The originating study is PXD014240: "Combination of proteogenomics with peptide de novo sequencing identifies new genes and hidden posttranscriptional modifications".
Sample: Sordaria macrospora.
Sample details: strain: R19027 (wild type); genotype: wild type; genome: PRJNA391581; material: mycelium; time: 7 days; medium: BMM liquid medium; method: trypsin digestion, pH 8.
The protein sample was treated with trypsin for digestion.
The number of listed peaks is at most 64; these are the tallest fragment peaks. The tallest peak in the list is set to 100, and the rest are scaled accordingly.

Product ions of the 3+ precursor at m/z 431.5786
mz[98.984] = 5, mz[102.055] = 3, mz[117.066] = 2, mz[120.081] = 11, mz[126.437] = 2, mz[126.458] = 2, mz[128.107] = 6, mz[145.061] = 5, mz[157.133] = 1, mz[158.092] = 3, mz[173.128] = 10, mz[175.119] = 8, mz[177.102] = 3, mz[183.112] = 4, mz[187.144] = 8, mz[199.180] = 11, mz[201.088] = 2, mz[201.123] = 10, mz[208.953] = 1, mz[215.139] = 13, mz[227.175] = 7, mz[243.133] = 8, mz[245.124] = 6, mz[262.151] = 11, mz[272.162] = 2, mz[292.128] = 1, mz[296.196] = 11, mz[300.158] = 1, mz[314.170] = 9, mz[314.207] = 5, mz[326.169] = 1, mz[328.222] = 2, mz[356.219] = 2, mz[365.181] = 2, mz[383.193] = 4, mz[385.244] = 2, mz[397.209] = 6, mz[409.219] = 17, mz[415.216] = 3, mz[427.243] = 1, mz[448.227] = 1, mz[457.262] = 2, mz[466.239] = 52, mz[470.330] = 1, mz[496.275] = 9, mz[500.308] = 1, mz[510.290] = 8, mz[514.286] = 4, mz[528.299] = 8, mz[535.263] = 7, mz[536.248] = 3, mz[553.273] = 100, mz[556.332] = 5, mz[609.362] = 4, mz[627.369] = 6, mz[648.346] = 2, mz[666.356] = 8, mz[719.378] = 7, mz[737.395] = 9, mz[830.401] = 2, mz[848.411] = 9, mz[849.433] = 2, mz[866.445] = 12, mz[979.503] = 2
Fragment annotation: y1 (175.119), y2 (262.151), y3 (409.219), y4 (466.239), y5 (553.273), y6 (666.356), y7 (737.395), b2 (201.123), b3 (314.207), b5 (556.332), b6 (627.369), y1-NH3 (158.092), y2-NH3 (245.124), y4-H2O (448.227), y5-H2O (535.263), y5-NH3 (536.248), y6-H2O (648.346), y7-H2O (719.378), b2-H2O (183.112), b3-H2O (296.196), b6-H2O (609.362), a2 (173.128), int. SG-CO (117.066), int. SG (145.061), int. TL-CO (187.144), int. LI-CO (199.180), int. EA (201.088), int. TL (215.139), int. LI (227.175), int. IE (243.133), int. ALS (272.162), int. SGF (292.128), int. IEA (314.170), int. TLI (328.222), int. LIE (356.219), int. TLIE (457.262), Imm-E (102.055), Imm-F (120.081)
Suggested sequence: VTLIEALSGFSR
Assignment confidence: confident
Also possible: nothing close
Theoretical neutral mass: 1291.7136 Da; Mass error: +0.3 ppm; Explained intensity: 80%; Bonds covered: 9 of 11; Protein: Uncharacterized protein (SMACR_01899, A0A8S8ZZM3); Taxon: Sordaria macrospora; Precursor neutral mass: 1291.714 Da; Order not fixed by the main ion series: V1-T2, I4-E5